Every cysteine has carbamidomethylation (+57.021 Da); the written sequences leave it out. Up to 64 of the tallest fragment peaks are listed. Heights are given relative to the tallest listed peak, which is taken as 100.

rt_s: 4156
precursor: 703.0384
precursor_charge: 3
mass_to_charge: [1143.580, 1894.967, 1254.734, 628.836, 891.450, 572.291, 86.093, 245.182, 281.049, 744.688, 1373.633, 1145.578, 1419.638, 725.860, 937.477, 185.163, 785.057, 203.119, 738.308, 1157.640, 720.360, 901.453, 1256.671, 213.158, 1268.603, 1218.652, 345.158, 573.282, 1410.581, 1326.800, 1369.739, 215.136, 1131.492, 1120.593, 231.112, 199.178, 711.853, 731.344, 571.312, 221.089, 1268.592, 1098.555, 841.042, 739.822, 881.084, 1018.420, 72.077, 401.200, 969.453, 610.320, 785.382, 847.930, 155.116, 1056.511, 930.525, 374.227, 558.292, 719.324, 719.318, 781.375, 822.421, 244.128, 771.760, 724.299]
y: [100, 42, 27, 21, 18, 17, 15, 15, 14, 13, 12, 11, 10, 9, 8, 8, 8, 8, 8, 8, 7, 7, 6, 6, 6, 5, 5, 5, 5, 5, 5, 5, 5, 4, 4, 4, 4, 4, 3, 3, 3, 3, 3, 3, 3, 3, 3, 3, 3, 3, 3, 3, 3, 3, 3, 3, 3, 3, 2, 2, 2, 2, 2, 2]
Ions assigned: a2 = 185.163, b2 = 213.158, y15^2+ = 847.930, y16^2+ = 891.450, y8 = 969.453, y11 = 1268.603, y17 = 1894.967
Peptide call: VIISEALIAEVEHQANQSR (fairly high)
Modified residues: none
Precursor mass error: -6.4 ppm
Cleavages seen: 5 of 18
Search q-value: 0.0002
Source protein: PilT family ATPase (CSP5_1406, A0A1N5VK35)
Location: 28-46
Protein's organism: Cuniculiplasma divulgatum
Measured neutral mass: 2106.093 Da
Residues the ladder does not order: V1-I2, E5-I8, A9-V11, E12-R19

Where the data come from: The sample derives from Cuniculiplasma divulgatum. The peptides come from proteins digested with trypsin.